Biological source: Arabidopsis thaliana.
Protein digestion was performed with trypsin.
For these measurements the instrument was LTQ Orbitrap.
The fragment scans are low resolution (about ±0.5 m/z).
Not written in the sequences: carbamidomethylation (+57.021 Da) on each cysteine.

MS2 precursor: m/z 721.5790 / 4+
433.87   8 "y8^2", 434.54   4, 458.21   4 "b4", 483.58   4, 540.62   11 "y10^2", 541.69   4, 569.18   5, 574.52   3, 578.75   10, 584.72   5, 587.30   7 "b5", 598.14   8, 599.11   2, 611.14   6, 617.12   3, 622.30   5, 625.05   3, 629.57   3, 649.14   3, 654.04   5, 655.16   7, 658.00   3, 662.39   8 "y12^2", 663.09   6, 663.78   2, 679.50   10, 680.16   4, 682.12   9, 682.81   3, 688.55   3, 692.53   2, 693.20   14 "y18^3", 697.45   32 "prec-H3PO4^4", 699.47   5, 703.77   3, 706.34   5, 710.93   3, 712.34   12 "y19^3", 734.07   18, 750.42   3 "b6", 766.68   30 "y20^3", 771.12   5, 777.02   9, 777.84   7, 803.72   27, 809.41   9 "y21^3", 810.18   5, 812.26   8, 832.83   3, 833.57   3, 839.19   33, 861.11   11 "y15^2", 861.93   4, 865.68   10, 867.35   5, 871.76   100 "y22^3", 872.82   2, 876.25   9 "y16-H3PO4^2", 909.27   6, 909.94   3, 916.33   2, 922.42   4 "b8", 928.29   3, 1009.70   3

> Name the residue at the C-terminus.
G, that is, glycine.

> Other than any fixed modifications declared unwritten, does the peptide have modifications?
Yep: phosphorylation on S11.

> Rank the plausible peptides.
TGIWEYGDIQS[Phospho]DDEDNVPVRKPGRG (95%)

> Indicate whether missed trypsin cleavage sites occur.
No cut occurred after R20 and R24, so the count is 2.